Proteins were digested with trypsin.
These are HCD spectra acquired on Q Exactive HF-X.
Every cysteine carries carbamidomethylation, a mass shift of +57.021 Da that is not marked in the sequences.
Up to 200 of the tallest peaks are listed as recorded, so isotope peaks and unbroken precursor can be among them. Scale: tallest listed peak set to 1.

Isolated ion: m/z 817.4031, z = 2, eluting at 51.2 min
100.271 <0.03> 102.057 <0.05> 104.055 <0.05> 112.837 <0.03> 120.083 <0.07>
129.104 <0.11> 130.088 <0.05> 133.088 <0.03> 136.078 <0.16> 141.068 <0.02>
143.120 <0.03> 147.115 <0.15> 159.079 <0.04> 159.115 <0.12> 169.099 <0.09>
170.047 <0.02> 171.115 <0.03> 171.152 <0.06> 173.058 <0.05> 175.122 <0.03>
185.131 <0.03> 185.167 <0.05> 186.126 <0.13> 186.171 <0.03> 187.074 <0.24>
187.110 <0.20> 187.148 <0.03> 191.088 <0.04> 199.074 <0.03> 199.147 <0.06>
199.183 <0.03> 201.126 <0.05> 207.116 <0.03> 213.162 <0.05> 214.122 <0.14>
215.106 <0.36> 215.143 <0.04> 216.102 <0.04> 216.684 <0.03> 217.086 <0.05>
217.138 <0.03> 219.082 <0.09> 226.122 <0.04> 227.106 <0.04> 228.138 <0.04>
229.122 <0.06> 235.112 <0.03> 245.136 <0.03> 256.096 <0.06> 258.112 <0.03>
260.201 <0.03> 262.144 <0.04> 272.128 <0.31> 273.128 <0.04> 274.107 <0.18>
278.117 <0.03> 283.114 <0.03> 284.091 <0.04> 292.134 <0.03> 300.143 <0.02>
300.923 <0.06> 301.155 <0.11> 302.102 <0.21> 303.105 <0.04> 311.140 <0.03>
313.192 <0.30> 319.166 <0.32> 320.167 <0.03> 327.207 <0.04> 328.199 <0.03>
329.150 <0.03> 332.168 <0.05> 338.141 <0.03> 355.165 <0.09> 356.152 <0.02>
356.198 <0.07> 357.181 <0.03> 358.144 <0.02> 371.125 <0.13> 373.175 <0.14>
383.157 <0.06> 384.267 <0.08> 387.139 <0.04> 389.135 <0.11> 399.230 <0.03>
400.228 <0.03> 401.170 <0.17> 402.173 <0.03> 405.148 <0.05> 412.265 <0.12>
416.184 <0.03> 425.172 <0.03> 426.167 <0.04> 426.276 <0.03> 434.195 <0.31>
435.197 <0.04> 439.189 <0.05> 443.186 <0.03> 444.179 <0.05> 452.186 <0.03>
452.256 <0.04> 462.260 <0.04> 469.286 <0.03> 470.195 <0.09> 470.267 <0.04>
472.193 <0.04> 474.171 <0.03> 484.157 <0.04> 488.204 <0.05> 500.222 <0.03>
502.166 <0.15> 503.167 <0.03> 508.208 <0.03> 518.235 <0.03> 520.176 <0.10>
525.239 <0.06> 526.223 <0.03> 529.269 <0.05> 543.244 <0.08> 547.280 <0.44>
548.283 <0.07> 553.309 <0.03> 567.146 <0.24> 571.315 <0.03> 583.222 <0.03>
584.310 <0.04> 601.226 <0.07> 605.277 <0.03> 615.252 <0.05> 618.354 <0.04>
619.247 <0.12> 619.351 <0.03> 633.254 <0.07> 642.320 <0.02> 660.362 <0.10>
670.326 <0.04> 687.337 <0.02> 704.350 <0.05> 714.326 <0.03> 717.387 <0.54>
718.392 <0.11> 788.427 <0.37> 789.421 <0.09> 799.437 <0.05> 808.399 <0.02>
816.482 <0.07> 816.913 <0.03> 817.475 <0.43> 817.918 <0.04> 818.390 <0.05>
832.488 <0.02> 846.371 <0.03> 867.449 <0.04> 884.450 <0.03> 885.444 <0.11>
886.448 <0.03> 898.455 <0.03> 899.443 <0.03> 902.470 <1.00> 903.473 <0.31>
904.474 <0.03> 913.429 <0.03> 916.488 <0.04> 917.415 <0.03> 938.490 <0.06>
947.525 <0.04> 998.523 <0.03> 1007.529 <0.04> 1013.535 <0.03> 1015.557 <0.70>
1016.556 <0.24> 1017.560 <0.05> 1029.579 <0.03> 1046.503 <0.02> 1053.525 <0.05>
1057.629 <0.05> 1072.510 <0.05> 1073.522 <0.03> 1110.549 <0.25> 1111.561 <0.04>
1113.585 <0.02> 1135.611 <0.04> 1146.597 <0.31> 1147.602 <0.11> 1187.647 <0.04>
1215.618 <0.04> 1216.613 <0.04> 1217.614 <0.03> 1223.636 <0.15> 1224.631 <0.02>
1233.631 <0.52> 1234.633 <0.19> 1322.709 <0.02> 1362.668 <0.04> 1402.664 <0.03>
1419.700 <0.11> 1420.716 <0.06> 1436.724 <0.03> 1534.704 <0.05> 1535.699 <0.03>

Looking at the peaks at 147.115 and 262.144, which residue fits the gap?
With a residue mass of 115.027, aspartate (D) matches the gap of 115.029.

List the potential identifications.
VDGESMINAGILDGDK - 99%

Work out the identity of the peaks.
102.057 is imm. E; 104.055 is imm. M; 129.104 is y_1-18; 130.088 is y_1-17; 143.120 is internal GI-28; 147.115 is y_1; 159.079 is internal GE-28; 171.115 is internal GI; 173.058 is internal DG; 187.074 is internal GE; 187.110 is a_2; 191.088 is internal SM-28; 199.074 is internal ES-18; 201.126 is internal LD-28; 215.106 is b_2; 217.086 is internal ES; 217.138 is internal MI-28; 219.082 is internal SM; 228.138 is internal IN; 229.122 is internal LD; 245.136 is internal MI; 256.096 is internal GES-18; 262.144 is y_2; 272.128 is b_3; 274.107 is internal GES; 284.091 is internal DGE-18; 301.155 is y_3-18; 302.102 is internal DGE; 303.105 is internal DGE isotope; 319.166 is y_3; 320.167 is y_3 isotope; 332.168 is internal SMI; 356.198 is internal INAG; 373.175 is a_4; 383.157 is b_4-18; 389.135 is internal DGES; 399.230 is internal GILD; 401.170 is b_4; 402.173 is b_4 isotope; 405.148 is internal GESM; 416.184 is y_4-18; 434.195 is y_4; 435.197 is y_4 isotope; 470.195 is b_5-18; 488.204 is b_5; 529.269 is y_5-18; 547.280 is y_5; 548.283 is y_5 isotope; 619.247 is b_6; 660.362 is y_6; 714.326 is b_7-18; 717.387 is y_7; 718.392 is y_7 isotope; 788.427 is y_8; 808.399 is p-18^2; 846.371 is b_8; 885.444 is y_9-17; 886.448 is y_9-17 isotope; 902.470 is y_9; 903.473 is y_9 isotope; 904.474 is y_9 2nd isotope; 917.415 is b_9; 998.523 is y_10-17; 1015.557 is y_10; 1016.556 is y_10 isotope; 1017.560 is y_10 2nd isotope; 1146.597 is y_11; 1147.602 is y_11 isotope; 1215.618 is y_12-18; 1216.613 is y_12-18 isotope; 1217.614 is y_12-18 2nd isotope; 1233.631 is y_12; 1234.633 is y_12 isotope; 1362.668 is y_13; 1402.664 is y_14-17; 1419.700 is y_14

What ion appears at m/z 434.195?
Peak at m/z 434.195, assigned y_4: the last 4 residues (DGDK), charge 1+.

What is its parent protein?
LexA repressor (lexA, A0A1D2L8G1, Brochothrix thermosphacta), residues 120 to 135.

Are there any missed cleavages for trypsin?
None.